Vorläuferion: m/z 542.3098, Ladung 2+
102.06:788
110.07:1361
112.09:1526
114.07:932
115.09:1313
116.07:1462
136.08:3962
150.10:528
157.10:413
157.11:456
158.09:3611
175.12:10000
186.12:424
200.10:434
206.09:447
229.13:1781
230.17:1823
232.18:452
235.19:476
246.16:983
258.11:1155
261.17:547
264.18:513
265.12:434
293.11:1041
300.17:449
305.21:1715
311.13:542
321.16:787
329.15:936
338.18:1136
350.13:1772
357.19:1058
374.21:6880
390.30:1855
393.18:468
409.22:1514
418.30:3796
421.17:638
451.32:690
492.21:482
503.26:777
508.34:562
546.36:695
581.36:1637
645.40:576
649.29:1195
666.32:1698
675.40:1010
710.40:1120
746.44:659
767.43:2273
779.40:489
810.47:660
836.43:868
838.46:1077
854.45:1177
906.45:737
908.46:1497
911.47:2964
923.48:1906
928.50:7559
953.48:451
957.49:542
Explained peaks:
y1+: 175.12
y2+: 246.16
y4+: 374.21
y5+: 503.26
y6+: 666.32
b1+: 418.30
b2+: 581.36
b3+: 710.40
b4+: 767.43
b5+: 838.46
y1-H2O+: 157.11
y1-NH3+: 158.09
y2-NH3+: 229.13
y3-NH3+: 300.17
y4-NH3+: 357.19
y6-NH3+: 649.29
a1+: 390.30
a5+: 810.47
int(GAA): 200.10
int(EGA): 258.11
int(YE-CO): 265.12
int(YE): 293.11
int(EGAA): 329.15
int(YEG): 350.13
int(YEGA): 421.17
E immonium: 102.06
R-NH3 immonium: 112.09
Y immonium: 136.08
whole tag: 305.21
Shortlist:
1) [+304.2071]-IYEGAAR, 99%
Formula: C42[13C]7H79N11[15N]2O14
Mass error: +0.5 ppm
Share of listed intensity explained: 59%
Bond coverage: 6 of 6
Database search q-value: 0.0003
Species: Homo sapiens
Residues the ladder does not order: none

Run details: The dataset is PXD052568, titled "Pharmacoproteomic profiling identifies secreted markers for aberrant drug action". In terms of species, the sample is from Homo sapiens. The study profiled the effects of 46 drugs and 8 tool compounds with different levels of liver-injury concern on the secretome of HepaRG hepatocyte-like cells, using TMT-based proteomics. Intracellular thermal proteome profiling was used to link dysregulated mechanisms to extracellular markers. Experimental condition: strain: HepaRG. Digestion of the proteins employed trypsin.